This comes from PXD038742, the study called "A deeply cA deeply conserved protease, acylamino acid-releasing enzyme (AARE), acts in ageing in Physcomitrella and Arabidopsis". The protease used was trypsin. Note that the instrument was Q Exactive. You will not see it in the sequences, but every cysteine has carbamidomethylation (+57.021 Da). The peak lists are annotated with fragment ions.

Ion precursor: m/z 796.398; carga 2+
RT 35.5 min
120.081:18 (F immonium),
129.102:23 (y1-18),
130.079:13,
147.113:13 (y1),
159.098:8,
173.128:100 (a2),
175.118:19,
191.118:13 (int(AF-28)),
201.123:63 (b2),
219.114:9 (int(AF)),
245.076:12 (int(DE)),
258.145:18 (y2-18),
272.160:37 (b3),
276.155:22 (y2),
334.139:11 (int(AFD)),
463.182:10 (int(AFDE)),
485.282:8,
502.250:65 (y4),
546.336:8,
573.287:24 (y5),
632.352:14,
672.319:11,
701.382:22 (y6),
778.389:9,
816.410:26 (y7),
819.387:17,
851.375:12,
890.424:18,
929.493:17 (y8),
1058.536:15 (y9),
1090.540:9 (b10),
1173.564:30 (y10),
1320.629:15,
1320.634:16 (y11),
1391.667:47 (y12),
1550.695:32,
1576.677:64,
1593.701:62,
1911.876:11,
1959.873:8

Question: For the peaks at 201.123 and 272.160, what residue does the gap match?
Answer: Subtraction gives 71.037, which matches the residue mass of alanine (A) (71.037).

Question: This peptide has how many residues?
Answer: Its length is 14 residues.

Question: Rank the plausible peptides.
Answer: SIAFDEIDKAPEEK (0.99)

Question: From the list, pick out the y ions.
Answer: y1, y2, y4, y5, y6, y7, y8, y9, y10, y11 and y12.